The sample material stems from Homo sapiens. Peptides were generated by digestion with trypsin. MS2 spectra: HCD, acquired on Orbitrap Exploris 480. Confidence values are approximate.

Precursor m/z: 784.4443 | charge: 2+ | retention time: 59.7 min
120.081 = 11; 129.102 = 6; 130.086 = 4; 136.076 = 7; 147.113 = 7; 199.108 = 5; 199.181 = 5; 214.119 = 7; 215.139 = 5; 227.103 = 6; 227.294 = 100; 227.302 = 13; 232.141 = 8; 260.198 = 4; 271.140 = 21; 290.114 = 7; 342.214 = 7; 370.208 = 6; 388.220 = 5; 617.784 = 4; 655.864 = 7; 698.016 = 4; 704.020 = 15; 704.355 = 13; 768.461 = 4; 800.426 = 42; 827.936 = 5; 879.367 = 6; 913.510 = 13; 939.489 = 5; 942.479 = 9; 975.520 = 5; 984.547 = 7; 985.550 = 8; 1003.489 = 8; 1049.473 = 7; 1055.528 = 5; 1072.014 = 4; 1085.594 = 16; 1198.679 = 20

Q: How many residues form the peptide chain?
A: The peptide has 16 residues.

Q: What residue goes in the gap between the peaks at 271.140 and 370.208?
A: gap=99.068; residue=valine (V); residue mass=99.068

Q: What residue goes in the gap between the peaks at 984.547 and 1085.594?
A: The observed gap, 101.047, agrees with the residue mass of threonine (T), 101.048.

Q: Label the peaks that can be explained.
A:
232.14 → y2
800.43 → y8
913.51 → y9
984.55 → y10
1085.59 → y11
1198.68 → y12
214.12 → b2
271.14 → b3
370.21 → b4
768.46 → b8
342.21 → a4
985.55 → y10 iso1

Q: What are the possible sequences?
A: VNGVLTALPVSVADGR
Certainty: very strong, 99%

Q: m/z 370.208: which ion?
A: Ion: b4. m/z: 370.208. Corresponds to the first 4 residues (VNGV), charge 1+.

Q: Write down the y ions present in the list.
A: y2, y8, y9, y10, y11 and y12.

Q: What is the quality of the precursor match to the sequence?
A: Compared with the calculated m/z (784.4438), the error amounts to +0.7 ppm.

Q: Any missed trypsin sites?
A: Missed sites: 0.